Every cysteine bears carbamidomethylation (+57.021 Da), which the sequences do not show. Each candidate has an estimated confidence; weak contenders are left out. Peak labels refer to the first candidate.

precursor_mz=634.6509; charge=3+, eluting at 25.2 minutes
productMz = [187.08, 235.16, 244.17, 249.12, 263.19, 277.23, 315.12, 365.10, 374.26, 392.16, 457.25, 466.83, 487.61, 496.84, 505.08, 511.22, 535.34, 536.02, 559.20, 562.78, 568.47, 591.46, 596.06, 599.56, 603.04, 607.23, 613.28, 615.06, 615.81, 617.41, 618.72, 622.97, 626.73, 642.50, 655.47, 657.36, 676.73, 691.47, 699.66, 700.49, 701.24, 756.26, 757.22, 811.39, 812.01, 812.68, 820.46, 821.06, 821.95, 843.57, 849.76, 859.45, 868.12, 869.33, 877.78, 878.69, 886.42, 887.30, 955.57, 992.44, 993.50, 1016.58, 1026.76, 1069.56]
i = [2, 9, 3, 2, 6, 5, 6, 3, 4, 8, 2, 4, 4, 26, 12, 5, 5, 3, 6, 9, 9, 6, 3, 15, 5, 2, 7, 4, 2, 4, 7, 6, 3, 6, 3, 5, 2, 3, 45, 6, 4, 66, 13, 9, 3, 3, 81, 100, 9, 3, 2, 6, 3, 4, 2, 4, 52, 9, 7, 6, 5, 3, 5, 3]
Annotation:
- 657.36: y7
- 562.78: y11++
- 642.50: y12++
- 699.66: y13++
- 756.26: y14++
- 820.46: y15++
- 886.42: y16++
- 263.19: b2
- 392.16: b3
- 811.39: y15-H2O++
- 235.16: a2
- 505.08: b4 or y10++
Sequences that fit:
#1 MMEINCNPVRPGLTAAK (very high)
PTMs: only the fixed ones; Error: -0.7 ppm; Explained intensity: 46%; Cleavages seen: 7 of 16; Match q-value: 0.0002; Order not fixed by the main ion series: N7-R10, P11-K17

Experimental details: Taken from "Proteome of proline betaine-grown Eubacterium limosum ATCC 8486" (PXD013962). Sample from Eubacterium limosum. Proteolytic enzyme: trypsin. Instrument: Orbitrap Fusion. Fragment m/z values are accurate only to about 0.5.